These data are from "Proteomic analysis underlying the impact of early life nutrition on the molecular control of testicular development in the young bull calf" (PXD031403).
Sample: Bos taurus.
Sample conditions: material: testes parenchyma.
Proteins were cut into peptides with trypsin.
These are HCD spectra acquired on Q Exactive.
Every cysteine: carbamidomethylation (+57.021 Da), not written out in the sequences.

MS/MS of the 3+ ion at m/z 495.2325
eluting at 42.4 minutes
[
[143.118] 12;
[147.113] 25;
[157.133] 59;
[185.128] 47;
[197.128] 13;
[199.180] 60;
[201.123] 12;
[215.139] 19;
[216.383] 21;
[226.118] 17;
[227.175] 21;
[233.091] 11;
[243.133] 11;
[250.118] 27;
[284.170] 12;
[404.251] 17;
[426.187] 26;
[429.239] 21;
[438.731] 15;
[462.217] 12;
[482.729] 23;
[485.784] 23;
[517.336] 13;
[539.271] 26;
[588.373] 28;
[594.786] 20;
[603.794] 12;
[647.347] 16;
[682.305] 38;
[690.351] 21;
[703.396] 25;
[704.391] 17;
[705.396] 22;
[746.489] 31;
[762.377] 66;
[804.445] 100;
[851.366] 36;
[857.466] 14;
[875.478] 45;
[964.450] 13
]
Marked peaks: 147.113 (y1 +K); 851.366 (y7); 426.187 (y7++); 964.450 (y8 +L); 482.729 (y8++); 539.271 (y9++ +L); 603.794 (y10++ +E); 594.786 (y10-H2O++); 250.118 (a2)
Rank 1: NYELLCGDN[+0.9840]TRK
How sure: tentative, 40%
Neutral mass: 1482.676 Da